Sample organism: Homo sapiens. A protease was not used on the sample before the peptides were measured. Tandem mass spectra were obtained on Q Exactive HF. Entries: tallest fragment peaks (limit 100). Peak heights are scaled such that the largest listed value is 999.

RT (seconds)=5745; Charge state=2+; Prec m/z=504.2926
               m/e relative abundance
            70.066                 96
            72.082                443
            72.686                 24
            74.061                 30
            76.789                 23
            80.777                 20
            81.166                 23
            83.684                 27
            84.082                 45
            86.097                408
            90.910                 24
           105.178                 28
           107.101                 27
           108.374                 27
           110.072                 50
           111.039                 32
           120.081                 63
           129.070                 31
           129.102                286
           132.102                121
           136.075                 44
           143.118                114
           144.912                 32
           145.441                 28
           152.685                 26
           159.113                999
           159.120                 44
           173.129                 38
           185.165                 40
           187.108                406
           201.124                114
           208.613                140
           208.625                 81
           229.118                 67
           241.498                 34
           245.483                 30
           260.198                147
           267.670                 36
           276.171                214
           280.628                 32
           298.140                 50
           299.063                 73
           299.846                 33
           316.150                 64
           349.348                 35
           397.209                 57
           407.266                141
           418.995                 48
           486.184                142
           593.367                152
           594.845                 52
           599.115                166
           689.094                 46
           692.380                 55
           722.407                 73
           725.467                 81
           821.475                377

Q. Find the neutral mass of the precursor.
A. 1006.571 Da = 2 × (m/z − 1.00728).

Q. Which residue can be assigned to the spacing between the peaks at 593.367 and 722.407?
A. Delta = 129.040; match: glutamate (E) (residue mass 129.043).

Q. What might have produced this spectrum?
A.
1. SVVESVFKL	99%

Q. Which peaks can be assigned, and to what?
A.
- 72.082: Imm-V
- 84.082: Imm-K-NH3
- 86.097: Imm-L/I
- 120.081: Imm-F
- 132.102: y1
- 159.113: a2
- 187.108: b2
- 201.124: VE-CO internal
- 229.118: VE internal
- 260.198: y2
- 276.171: FK internal
- 298.140: VES-H2O internal
- 316.150: VES internal
- 397.209: b4-H2O
- 407.266: y3
- 593.367: y5
- 722.407: y6
- 821.475: y7

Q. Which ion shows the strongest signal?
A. The annotation at m/z 159.113 is a2, which stands for the first 2 residues (SV), charge 1+, minus CO.

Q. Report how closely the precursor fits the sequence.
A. Against the calculated m/z of 504.2922, the error is +0.7 ppm.

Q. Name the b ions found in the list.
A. b2.